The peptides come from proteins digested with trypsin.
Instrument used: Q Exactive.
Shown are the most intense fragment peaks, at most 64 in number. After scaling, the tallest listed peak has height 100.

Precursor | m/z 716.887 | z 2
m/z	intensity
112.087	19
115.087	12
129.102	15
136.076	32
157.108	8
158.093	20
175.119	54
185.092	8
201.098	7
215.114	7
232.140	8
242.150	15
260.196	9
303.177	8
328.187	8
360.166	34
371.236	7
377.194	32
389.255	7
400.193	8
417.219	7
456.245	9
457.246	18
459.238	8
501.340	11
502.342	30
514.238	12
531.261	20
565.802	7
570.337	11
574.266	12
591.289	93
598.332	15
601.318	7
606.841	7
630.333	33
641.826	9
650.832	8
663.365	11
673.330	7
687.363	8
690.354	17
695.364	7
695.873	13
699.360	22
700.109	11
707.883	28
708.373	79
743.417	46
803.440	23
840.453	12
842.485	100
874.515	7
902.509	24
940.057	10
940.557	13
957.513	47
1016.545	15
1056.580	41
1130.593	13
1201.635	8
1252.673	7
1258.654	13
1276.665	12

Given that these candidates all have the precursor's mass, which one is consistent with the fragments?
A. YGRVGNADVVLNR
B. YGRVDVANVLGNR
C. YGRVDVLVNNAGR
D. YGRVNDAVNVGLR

YGRVDVLVNNAGR, option C. Matched b and y ions per candidate: 6 for A, 10 for B, 22 for C and 6 for D.

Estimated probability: 99%
Annotation: 112.087 is imm R-NH3 | 136.076 is imm Y | 157.108 is y1-H2O | 158.093 is y1-NH3 | 175.119 is y1 | 215.114 is y2-NH3 | 232.140 is y2 | 303.177 is y3 | 328.187 is DVL internal | 360.166 is b3-NH3 | 377.194 is b3 | 400.193 is y4-NH3 | 417.219 is y4 | 459.238 is b4-NH3 | 514.238 is y5-NH3 | 531.261 is y5 | 565.802 is b10++ | 574.266 is b5-NH3 | 591.289 is b5 | 598.332 is y11-NH3++ | 601.318 is b11++ | 606.841 is y11++ | 630.333 is y6 | 673.330 is b6-NH3 | 690.354 is b6 | 707.883 is precursor-H2O++ | 708.373 is precursor-NH3++ | 743.417 is y7 | 803.440 is b7 | 842.485 is y8 | 874.515 is a8 | 902.509 is b8 | 957.513 is y9 | 1016.545 is b9 | 1056.580 is y10 | 1130.593 is b10 | 1201.635 is b11 | 1252.673 is y12-NH3 | 1258.654 is b12